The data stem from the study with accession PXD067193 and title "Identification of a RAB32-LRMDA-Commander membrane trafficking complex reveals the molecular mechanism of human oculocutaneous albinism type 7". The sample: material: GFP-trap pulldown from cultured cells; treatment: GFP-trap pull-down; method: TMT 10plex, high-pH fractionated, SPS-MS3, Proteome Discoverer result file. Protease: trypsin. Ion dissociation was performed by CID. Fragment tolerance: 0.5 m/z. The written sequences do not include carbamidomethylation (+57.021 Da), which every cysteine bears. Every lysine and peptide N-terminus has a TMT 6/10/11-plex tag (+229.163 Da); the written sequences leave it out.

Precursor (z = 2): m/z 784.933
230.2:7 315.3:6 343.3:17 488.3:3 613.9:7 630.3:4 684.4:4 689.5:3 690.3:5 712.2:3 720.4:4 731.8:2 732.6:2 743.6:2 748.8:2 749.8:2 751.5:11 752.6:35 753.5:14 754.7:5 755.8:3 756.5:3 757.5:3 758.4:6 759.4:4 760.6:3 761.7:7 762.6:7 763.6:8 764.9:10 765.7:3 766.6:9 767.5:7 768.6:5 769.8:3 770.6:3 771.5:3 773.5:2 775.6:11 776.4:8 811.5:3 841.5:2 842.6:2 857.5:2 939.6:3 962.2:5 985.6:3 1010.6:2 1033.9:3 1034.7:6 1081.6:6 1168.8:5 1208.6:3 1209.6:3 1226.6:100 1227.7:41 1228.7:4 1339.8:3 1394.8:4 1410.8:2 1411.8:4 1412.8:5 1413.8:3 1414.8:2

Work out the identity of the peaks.
y4	488.3
y6	630.3
y7	758.4
y8	857.5
y10	985.6
y13	1226.6
y13++	613.9
b1	343.3
b7	811.5
b8	939.6
b9	1010.6
b10	1081.6
b11	1168.8
b13	1394.8
y13-H2O	1208.6
a1	315.3
a6	684.4
p-H2O++	775.6
y13 iso1	1227.7

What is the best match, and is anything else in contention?
LPGSGAVQAASPER
Match probability: 99%

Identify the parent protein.
Threonylcarbamoyl-AMP synthase (YRDC, Q86U90), residues 50 to 63.